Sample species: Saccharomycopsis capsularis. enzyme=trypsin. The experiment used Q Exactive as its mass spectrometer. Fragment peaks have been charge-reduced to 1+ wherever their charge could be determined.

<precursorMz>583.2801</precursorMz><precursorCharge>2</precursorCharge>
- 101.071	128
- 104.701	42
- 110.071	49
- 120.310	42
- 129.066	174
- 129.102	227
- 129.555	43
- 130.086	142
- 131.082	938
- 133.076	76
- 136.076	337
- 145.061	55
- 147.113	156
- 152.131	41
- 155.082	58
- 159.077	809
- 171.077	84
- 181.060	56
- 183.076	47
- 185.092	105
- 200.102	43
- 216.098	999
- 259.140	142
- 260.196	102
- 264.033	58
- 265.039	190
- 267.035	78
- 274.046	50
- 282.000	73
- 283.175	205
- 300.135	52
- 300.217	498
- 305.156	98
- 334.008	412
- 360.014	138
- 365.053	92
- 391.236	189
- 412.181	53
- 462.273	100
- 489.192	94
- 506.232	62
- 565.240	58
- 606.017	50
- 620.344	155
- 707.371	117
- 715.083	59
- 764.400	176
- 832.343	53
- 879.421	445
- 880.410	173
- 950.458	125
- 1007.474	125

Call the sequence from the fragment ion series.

With m/z 583.2801 and charge 2+, the precursor has a neutral mass of 1164.546 Da.

From a start of water plus a proton (19.018), the y ions read from the C-terminal end:
y1 147.113: +128.095 = K
y2 260.196: +113.083 = L/I
y3 391.236: +131.040 = M
y4 462.273: +71.037 = A
y6 620.344: +158.071 = possibly A + S, or G + T
y7 707.371: +87.027 = S
y8 764.400: +57.029 = G
y9 879.421: +115.021 = a mass that would fit D
y10 950.458: +71.037 = A
y11 1007.474: +57.016 = G
From the last y ion to the whole peptide (MH+): 158.08 = possibly A + S, or G + T

b series (read from the N-terminus; start 1.007, a proton):
b2 159.077: +158.070 = possibly A + S, or G + T
b3 216.098: +57.021 = G

From these steps alone: [gap 158.070]GA[gap 115.021]GS[gap 158.071]AMLK. L = Leu or Ile.

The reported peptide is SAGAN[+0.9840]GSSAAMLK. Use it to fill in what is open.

Gap 158.070 -> SA (158.069)
Gap 115.021 -> N[+0.9840] (115.027)
Gap 158.071 -> SA (158.069)
Calculated mass 1164.544 Da; observed 1164.546 Da.

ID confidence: high, 99%
Matched peaks: 147.113 = y1, 260.196 = y2, 391.236 = y3, 462.273 = y4, 620.344 = y6, 707.371 = y7, 764.400 = y8, 879.421 = y9, 950.458 = y10, 1007.474 = y11, 159.077 = b2, 216.098 = b3, 129.102 = y1-H2O, 130.086 = y1-NH3, 131.082 = a2, 101.071 = internal-AG-CO, 129.066 = internal-AG, 145.061 = internal-GS, 200.102 = internal-AGA